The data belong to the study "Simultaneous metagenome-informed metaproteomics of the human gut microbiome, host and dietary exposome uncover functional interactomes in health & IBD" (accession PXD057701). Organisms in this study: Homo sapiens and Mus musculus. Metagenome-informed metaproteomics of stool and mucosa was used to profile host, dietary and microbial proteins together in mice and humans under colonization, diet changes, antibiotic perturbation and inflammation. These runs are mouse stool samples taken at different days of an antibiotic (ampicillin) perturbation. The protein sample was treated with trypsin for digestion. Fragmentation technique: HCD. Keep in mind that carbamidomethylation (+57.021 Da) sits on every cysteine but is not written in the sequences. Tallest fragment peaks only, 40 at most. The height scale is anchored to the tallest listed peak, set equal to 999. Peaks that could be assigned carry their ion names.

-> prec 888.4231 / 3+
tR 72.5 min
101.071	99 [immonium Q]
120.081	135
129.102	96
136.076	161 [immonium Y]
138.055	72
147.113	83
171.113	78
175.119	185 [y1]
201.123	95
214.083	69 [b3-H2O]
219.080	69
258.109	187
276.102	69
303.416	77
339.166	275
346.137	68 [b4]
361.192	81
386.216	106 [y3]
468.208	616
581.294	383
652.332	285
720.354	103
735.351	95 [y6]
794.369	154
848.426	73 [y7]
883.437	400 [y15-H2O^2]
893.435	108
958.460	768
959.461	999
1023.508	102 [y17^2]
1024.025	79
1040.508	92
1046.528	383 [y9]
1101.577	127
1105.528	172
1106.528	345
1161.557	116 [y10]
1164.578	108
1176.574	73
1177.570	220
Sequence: SSGNSGQYVW[Oxidation]IGLHDPTLGYEPNR
Chance of being right: 25%
Close rivals: SSGNSGQYVWIGLH[Oxidation]DPTLGYEPNR, probability 10%
Precursor neutral mass: 2662.247 Da